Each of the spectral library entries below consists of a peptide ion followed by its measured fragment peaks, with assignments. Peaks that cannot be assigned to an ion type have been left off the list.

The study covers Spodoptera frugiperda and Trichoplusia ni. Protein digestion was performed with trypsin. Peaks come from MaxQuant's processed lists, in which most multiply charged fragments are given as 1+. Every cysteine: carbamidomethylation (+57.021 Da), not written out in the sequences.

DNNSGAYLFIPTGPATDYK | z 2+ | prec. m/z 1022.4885
949.461 1000 [y9]
751.362 285 [y7]
1062.545 167 [y10]
694.341 153 [y6]
931.451 147 [y9-H2O]
136.076 135 [imm. Y]
1209.614 116 [y11]
230.077 103 [b2]
310.176 87 [y2]
1322.699 82 [y12]
526.251 78 [y4]
852.416 75 [y8]
542.183 63 [b6-NH3]
424.225 58 [int. YLF]
277.155 53 [int. YL]
705.245 53 [b7-NH3]
818.333 52 [b8-NH3]
425.202 50 [y3]
202.082 42 [a2]
147.113 42 [y1]
431.152 40 [b4]
120.081 39 [imm. F]
129.102 37 [y1-H2O]
1485.760 37 [y13]
344.120 36 [b3]
733.351 36 [y7-H2O]
559.210 34 [b6]
965.398 34 [b9-NH3]
229.094 32 [int. NN]
403.159 32 [a4]
249.159 29 [int. YL-CO]
525.263 28 [int. PTGPAT]
327.093 27 [b3-NH3]
226.119 26 [int. GPA]
261.159 26 [int. LF]
212.066 25 [b2-H2O]
292.129 24 [int. GAY]
256.129 24 [int. PTG]
216.098 23 [int. SGA]
259.104 22 [int. NSG]
541.197 21 [b6-H2O]
327.165 21 [int. TGPA]
326.109 20 [b3-H2O]
330.140 20 [int. NSGA]
1044.541 20 [y10-H2O]
316.124 19 [a3]
233.165 19 [int. LF-CO]
722.272 19 [b7]
471.146 18 [b5-NH3]
Match confidence: 0.98

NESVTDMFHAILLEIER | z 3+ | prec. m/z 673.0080
110.072 1000 [imm. H]
1093.638 988 [y9]
956.578 957 [y8]
175.119 693 [y1]
772.457 639 [y6]
216.098 630 [a2]
885.538 614 [y7]
244.093 461 [b2]
120.081 397 [imm. F]
226.082 386 [b2-H2O]
1587.815 355 [y13]
199.071 301 [int. ES-H2O]
659.372 288 [y5]
159.113 257 [int. SV-CO]
313.115 239 [b3-H2O]
209.104 173 [int. HA]
417.244 169 [y3]
187.107 146 [int. SV]
217.082 140 [int. ES]
546.288 128 [y4]
285.134 108 [int. FH]
403.183 91 [int. SVTD]
227.066 89 [b2-NH3]
201.124 88 [int. VT]
316.151 86 [int. ESV]
158.092 80 [y1-NH3]
348.122 77 [int. TDM]
331.126 76 [b3]
189.087 63 [int. ES-CO]
199.181 62 [int. IL-CO]
1486.769 48 [y12]
1240.712 46 [y10]
243.134 37 [int. LE]
416.176 36 [int. MFH]
215.140 34 [int. LE-CO]
112.087 32 [imm. R-NH3]
227.176 31 [int. IL]
Match confidence: 0.99